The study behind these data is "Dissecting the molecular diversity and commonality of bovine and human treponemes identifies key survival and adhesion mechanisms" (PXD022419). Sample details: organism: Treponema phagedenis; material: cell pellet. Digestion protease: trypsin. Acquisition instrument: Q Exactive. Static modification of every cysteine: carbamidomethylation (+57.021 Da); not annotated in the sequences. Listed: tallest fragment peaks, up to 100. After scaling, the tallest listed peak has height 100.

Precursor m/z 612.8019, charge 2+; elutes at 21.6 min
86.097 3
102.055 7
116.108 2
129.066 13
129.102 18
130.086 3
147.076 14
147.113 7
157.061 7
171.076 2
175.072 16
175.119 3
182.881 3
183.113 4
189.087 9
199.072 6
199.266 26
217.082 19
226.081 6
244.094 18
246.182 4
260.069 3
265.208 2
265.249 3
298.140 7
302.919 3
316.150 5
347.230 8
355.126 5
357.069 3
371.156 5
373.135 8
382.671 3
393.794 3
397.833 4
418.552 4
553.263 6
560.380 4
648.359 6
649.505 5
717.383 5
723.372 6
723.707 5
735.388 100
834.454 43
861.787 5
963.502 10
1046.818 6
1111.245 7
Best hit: SSSEVSETATVK [0.99]
Calculated monoisotopic mass: 1223.5881 Da | Share of listed intensity explained: 69% | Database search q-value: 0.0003 | Neutral mass: 1223.589 Da | Order not shown by the fragments: E7-A9
Explained peaks: 102.055 -> immonium E | 129.102 -> y1-H2O | 130.086 -> y1-NH3 | 147.076 -> a2 | 147.113 -> y1 | 157.061 -> b2-H2O | 175.072 -> b2 | 189.087 -> int(SE-CO) | 199.072 -> int(SE-H2O) | 217.082 -> int(SE) | 244.094 -> b3-H2O | 246.182 -> y2 | 298.140 -> int(SEV-H2O) | 316.150 -> int(SEV) | 347.230 -> y3 | 373.135 -> b4-H2O | 648.359 -> y6 | 717.383 -> y7-H2O | 735.388 -> y7 | 834.454 -> y8 | 963.502 -> y9